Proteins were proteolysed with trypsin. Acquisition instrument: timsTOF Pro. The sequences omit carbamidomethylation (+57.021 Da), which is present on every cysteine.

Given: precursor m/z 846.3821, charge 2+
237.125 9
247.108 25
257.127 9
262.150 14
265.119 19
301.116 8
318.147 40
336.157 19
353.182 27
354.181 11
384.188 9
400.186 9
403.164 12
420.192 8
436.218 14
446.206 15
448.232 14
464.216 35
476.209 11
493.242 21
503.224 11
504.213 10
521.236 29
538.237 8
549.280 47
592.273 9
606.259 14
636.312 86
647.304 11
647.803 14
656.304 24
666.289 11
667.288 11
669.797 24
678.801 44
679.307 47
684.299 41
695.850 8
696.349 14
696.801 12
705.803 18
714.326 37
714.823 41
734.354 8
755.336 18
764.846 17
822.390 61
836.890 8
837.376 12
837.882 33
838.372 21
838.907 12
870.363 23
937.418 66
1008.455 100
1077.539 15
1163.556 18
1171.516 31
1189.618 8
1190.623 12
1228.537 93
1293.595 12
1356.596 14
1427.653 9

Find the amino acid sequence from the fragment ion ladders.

Neutral mass 1690.750 Da (precursor m/z 846.3821, 2+).

From a start of water plus a proton (19.018), the y ions read from the C-terminal end:
y2 262.150: +243.132 = tentatively D + K, or R + S, order unknown
y3 448.232: +186.082 = W
y4 549.280: +101.048 = T
y5 636.312: +87.032 = S
y6 822.390: +186.078 = W
y7 937.418: +115.028 = D
y8 1008.455: +71.037 = A
y9 1171.516: +163.061 = Y
y10 1228.537: +57.021 = G
y11 1356.596: +128.059 = Q
MH+ exceeds the last y ion by 335.16, corresponding to a gap that this step does not resolve

b series (read from the N-terminus; start 1.007, a proton):
b2 265.119: +264.112 = tentatively T + Y, order unknown
b3 336.157: +71.038 = A
b4 464.216: +128.059 = Q
b5 521.236: +57.020 = G
b6 684.299: +163.063 = Y
b7 755.336: +71.037 = A
b8 870.363: +115.027 = D

The steps fix [264.112 Da]AQGYADWSTW[243.132 Da], where a mass stands for residues that they leave open.

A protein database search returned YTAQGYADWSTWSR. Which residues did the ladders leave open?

264.112: YT, 264.111 by calculation
243.132: SR, 243.133 by calculation
Total: 1690.738 Da calculated, 1690.750 Da from the precursor.

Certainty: 0.99
Ions assigned: a2 at 237.13, b2-H2O at 247.11, y2 at 262.15, b2 at 265.12, b3-H2O at 318.15, b3 at 336.16, a4 at 436.22, b4-H2O at 446.21, y3 at 448.23, b4 at 464.22, a5 at 493.24, b5-H2O at 503.22, b5-NH3 at 504.21, b5 at 521.24, y4 at 549.28, y10-NH3++ at 606.26, y5 at 636.31, a6 at 656.30, b6-H2O at 666.29, y11-H2O++ at 669.80, y11++ at 678.80, y11++ iso1 at 679.31, b6 at 684.30, y12-NH3++ at 705.80, y12++ at 714.33, y12++ iso1 at 714.82, b7 at 755.34, y13++ at 764.85, y6 at 822.39, prec-H2O++ at 837.38, b8 at 870.36, y7 at 937.42, y8 at 1008.46, y9 at 1171.52, y10 at 1228.54, y11 at 1356.60